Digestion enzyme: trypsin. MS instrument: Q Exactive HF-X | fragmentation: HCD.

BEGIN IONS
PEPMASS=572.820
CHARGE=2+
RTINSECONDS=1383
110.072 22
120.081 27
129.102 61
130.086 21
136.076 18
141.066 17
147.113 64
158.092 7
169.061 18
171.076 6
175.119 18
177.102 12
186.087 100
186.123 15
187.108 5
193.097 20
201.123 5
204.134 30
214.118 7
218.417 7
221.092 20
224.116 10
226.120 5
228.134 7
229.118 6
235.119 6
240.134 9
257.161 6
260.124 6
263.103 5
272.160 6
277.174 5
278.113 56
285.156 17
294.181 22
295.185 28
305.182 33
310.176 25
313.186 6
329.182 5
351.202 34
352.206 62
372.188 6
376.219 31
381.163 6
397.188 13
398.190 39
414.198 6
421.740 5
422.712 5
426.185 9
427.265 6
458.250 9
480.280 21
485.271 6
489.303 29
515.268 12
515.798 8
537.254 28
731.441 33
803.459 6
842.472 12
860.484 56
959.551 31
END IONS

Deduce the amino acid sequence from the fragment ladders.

The precursor appears at m/z 572.820 with charge 2+; its neutral mass is 1143.625 Da.

With water plus a proton (19.018) as the starting point, the y ladder from the C-terminus reads:
y1 147.113: +128.095 = K
y2 204.134: +57.021 = G
y3 305.182: +101.048 = T
y4 376.219: +71.037 = A
y5 489.303: +113.084 = L/I
y ion 731.441: +242.138 = a gap consistent with E + L/I, or K + N
y ion 860.484: +129.043 = E
y ion 959.551: +99.067 = V
What remains between the final y ion and the whole peptide (MH+)? 185.08 = a gap consistent with A + N, or G + Q

The b series is read from the N-terminus and starts from a proton (1.007):
b2 186.087: +185.080 = a gap consistent with A + N, or G + Q
b3 285.156: +99.069 = V
b4 414.198: +129.042 = E

From these steps alone: {185.080}VE{242.138}LATGK. I and L are not distinguished.

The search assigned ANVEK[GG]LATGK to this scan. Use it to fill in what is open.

AN weighs 185.080, for the gap of 185.080.
K[GG] weighs 242.138, for the gap of 242.138.
Peptide mass: 1143.625 Da (calculated).

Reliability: 0.99
Fragment ions: {"y_1+ +K": 147.113, "y_2+ +G": 204.134, "y_3+ +T": 305.182, "y_4+ +A": 376.219, "y_5+ +L": 489.303, "y_6+ +K[GG]": 731.441, "y_7+ +E": 860.484, "y_8+ +V": 959.551, "y_8++": 480.280, "b_2+ +AN": 186.087, "b_3+ +V": 285.156, "b_4+ +E": 414.198, "y_1-H2O+": 129.102, "y_1-NH3+": 130.086, "y_2-H2O+": 186.123, "y_2-NH3+": 187.108, "y_7-H2O+": 842.472, "y_7-H2O++": 421.740, "b_2-NH3+": 169.061, "a_2+": 158.092, "a_3+": 257.161, "internal VE-CO": 201.123, "internal NV": 214.118, "internal VE": 229.118, "internal EK[GG]": 372.188, "internal K[GG]LA": 427.265, "internal EK[GG]L": 485.271}